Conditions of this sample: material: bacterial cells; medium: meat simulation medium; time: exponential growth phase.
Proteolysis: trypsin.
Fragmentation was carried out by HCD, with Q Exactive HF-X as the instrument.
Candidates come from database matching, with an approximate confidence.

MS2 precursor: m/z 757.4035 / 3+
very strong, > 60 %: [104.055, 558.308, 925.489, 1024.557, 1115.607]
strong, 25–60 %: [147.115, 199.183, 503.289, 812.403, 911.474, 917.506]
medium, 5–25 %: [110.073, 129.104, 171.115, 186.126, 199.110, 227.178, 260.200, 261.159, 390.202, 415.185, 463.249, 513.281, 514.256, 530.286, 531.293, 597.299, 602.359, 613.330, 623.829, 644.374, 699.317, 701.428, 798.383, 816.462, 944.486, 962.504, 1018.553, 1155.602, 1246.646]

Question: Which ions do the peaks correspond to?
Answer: 147.12 is y1, 261.16 is y2, 390.20 is y3, 503.29 is y4, 602.36 is y5, 701.43 is y6, 816.46 is y7, 917.51 is y8, 1018.55 is y9, 1115.61 is y10, 558.31 is y10^2, 1246.65 is y11, 623.83 is y11^2, 227.18 is b2, 812.40 is b7, 925.49 is b8, 463.25 is b8^2, 1024.56 is b9, 1155.60 is b10, 129.10 is y1-H2O, 199.18 is a2, 171.12 is int IG, 199.11 is int PT, 415.19 is int PTTD, 514.26 is int PTTDV, 613.33 is int PTTDVV, 104.06 is immonium M, 110.07 is immonium H

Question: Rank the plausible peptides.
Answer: IIGHDFELVMPTTDVVIENK (99%)

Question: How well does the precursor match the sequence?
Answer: m/z calculated: 757.3961. Resulting error: +9.8 ppm.

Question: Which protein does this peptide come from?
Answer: Nudix hydrolase domain-containing protein (C122C_1545, A0ABP2B978, Leuconostoc gasicomitatum), residues 14 to 33 (not unique: other genes encoding it, 1).